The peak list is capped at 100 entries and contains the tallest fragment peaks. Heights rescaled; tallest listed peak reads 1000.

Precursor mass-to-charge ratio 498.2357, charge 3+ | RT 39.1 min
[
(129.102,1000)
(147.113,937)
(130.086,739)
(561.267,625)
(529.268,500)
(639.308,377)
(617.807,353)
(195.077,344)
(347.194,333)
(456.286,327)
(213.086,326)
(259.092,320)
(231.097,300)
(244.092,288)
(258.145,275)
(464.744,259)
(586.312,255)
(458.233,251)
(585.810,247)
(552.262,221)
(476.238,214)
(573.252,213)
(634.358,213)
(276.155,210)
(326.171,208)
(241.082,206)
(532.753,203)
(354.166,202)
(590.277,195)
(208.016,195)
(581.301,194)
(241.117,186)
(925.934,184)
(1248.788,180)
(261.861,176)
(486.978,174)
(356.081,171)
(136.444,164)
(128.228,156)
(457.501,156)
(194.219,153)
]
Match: EEIERM[Oxidation]VNEAEK (confidence 0.99)
Error: -1.5 ppm; Matched intensity: 65%; Neutral mass: 1491.685 Da; Order not shown by the fragments: E4-V7
Fragment assignments:
147.113	y1
276.155	y2
347.194	y3
476.238	y4
590.277	y5
561.267	y9(2+)
617.807	y10(2+)
259.092	b2
129.102	y1-18
130.086	y1-17
258.145	y2-18
573.252	y5-17
529.268	y9-64(2+)
552.262	y9-18(2+)
585.810	y10-64(2+)
241.082	b2-18
354.166	b3-18
639.308	b5-18
231.097	a2
244.092	int. NE
586.312	y10-64(2+)+i

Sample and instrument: Sample: Trichoplusia ni. Sample conditions: strain: High Five cells; material: purified recombinant human UBR4/KCMF1/CALM1 complex with copurified insect proteins; extract: HisTrap affinity and size-exclusion purification. Proteolytic enzyme: trypsin. Fragment spectra were generated by HCD and measured on Orbitrap Exploris 480.